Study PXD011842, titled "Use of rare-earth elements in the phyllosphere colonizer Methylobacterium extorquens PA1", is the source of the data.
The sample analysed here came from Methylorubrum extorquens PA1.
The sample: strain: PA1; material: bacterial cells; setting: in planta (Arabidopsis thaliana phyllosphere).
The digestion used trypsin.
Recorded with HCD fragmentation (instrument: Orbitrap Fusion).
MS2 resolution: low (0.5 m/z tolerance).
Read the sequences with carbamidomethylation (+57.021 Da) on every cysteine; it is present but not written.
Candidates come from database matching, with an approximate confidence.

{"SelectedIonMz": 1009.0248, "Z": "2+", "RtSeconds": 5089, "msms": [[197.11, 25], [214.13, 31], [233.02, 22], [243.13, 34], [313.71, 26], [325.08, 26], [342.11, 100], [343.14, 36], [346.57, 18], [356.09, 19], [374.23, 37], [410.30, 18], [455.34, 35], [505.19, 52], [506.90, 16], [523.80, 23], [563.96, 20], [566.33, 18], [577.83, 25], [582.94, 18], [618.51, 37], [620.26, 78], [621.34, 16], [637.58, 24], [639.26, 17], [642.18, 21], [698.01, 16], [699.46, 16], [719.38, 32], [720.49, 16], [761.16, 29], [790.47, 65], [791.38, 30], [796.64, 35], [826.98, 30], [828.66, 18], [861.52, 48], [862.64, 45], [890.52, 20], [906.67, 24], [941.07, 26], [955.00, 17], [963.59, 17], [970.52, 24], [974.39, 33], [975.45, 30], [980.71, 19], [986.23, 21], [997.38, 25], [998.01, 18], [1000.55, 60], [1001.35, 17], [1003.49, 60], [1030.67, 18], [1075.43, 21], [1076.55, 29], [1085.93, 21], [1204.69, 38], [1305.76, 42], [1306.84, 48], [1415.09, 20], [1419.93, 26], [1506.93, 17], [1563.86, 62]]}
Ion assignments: 374.23 y3 | 505.19 y4 | 620.26 y5 | 719.38 y6 | 790.47 y7 | 861.52 y8 | 974.39 y9 | 1075.43 y10 | 1204.69 y11 | 1305.76 y12 | 214.13 b2 | 342.11 b3 | 455.34 b4 | 356.09 y3-H2O | 197.11 b2-NH3 | 325.08 b3-NH3 | 621.34 y5 iso1 | 720.49 y6 iso1 | 791.38 y7 iso1
Shortlist: {"VNQIGSLTETLAAVDMAQR": "confident, 99%"}
Modifications: none; Elemental formula: C84H145N25O30S; Calculated monoisotopic mass: 2016.0310 Da; Error: +2.0 ppm; Matched intensity: 39%; Cleavages seen: 13 of 18; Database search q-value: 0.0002; Protein: Enolase (eno, A9W6G9); Protein positions: 338-356; Precursor neutral mass: 2016.035 Da; Order not shown by the fragments: V1-N2, G5-L7, A17-R19